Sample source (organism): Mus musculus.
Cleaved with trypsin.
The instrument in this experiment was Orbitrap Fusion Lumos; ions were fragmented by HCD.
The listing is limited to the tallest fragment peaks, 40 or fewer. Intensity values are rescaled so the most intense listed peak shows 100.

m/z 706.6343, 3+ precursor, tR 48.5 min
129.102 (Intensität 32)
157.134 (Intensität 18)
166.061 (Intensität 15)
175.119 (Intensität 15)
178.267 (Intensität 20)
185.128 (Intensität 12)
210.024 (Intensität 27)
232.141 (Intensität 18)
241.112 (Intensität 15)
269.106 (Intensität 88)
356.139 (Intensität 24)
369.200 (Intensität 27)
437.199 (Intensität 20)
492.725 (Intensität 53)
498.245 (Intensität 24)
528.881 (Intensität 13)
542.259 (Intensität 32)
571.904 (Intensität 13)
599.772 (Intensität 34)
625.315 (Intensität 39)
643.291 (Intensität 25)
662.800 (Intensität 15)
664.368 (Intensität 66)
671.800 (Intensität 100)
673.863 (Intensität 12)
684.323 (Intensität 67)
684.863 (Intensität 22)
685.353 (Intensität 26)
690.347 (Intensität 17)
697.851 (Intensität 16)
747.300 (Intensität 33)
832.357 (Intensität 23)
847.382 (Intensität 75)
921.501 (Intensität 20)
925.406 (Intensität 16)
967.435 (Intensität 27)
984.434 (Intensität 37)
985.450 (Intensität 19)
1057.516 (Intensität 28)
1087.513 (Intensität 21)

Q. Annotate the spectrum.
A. 175.12 [y1 +R] | 232.14 [y2 +G] | 369.20 [y3 +H] | 498.25 [y4 +E] | 684.32 [y5 +W] | 847.38 [y6 +Y] | 984.43 [y7 +H] | 492.73 [y7(2+)] | 542.26 [y8(2+) +V] | 599.77 [y9(2+) +D] | 643.29 [y10(2+) +S] | 671.80 [y11(2+) +G] | 747.30 [y12(2+) +C(+47.98)] | 832.36 [y14(2+) +GI] | 925.41 [y16(2+) +SV] | 269.11 [b2 +MH] | 356.14 [b3 +S] | 625.32 [b6 +VGI] | 967.44 [y7-NH3] | 662.80 [y11-H2O(2+)] | 437.20 [b4-H2O] | 241.11 [a2]

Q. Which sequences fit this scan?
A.
#1 MHSVGIC(+47.98)GSDVHYWEHGR (prob. 90%)

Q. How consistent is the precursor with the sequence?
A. Theory gives m/z 706.6354; the error is then -1.5 ppm.

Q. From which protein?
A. Sorbitol dehydrogenase (Sord, Q64442), residues 39 to 56.

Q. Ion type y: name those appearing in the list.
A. y1, y2, y3, y4, y5, y6, y7, y8, y9, y10, y11, y12, y14 and y16.